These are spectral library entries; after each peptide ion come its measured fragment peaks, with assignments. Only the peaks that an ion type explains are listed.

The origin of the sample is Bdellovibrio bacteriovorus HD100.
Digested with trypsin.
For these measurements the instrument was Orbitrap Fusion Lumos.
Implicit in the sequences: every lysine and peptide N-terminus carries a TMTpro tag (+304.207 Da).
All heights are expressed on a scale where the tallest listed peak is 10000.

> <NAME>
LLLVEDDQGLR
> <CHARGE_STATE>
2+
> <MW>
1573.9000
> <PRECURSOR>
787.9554
ProductMz	intensity	Ion
305.214	979	intact tag
345.224	453	y3
390.303	1050	a1
418.298	3585	b1
455.273	669	y4-H2O
456.257	711	y4-NH3
473.282	10000	y4
531.381	2545	b2
588.308	4508	y5
644.464	2188	b3
703.336	1811	y6
743.534	1685	b4
832.380	874	y7
872.575	793	b5
931.443	1328	y8
987.604	933	b6
1044.528	1799	y9
1102.633	1835	b7
1157.615	3784	y10
ID confidence: very high

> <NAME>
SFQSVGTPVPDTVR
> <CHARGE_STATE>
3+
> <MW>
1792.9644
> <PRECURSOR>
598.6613
ProductMz	intensity	Ion
175.119	3166	y1
305.215	3645	intact tag
375.234	3955	y3
392.245	3618	b1
539.314	5920	b2
587.314	10000	y5
667.370	5816	b3
736.393	5804	b4-H2O
754.403	6007	b4
783.427	8285	y7
853.467	1791	b5
923.496	3633	y9-H2O
941.503	5503	y9
1040.565	1711	y10
ID confidence: very high